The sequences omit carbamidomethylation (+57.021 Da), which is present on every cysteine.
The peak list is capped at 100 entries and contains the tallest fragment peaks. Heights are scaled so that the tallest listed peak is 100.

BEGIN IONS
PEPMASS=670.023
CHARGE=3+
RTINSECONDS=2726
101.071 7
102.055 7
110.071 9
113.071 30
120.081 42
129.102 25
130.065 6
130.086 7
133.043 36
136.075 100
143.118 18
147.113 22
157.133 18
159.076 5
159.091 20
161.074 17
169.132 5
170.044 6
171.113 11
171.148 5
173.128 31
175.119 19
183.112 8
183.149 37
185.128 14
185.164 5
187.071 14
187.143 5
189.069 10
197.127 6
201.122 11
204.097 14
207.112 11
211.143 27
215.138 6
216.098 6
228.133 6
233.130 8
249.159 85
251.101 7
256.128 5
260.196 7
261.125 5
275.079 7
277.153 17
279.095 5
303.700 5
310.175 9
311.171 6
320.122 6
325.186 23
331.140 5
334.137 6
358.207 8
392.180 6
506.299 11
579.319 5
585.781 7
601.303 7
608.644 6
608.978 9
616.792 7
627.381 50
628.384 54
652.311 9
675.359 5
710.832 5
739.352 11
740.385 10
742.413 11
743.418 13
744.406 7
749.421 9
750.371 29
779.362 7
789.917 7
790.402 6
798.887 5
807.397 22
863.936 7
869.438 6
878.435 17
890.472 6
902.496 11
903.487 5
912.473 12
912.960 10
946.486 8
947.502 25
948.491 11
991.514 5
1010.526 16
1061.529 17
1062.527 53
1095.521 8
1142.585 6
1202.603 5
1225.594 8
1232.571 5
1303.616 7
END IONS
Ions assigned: {"y1": 175.119, "y5": 579.319, "y6": 739.352, "y9": 1095.521, "y10": 1232.571, "y10++": 616.792, "y11": 1303.616, "y11++": 652.311, "y13++": 750.371, "y14++": 807.397, "y15++": 863.936, "y16+++": 608.644, "b2": 185.128, "y14-NH3++": 798.887, "a2": 157.133, "imm(Q)": 101.071, "imm(H)": 110.071, "imm(F)": 120.081, "imm(C(cam))": 133.043, "y16+++ M+1": 608.978}
Putative IDs:
  LAPLNPVAHDQICSGLFR | 0.99
Elemental formula: C89H142N26O25S
Calculated mass: 2007.0360 Da
Intensity explained: 20%

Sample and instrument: Organism of origin: Arabidopsis thaliana. Sample details: material: anthers; time: flower stage 12-15; genotype: wild type; extract: anti-FLAG immunoprecipitation. Peptides were produced with trypsin as the protease. Acquisition details: instrument LTQ, fragmentation HCD.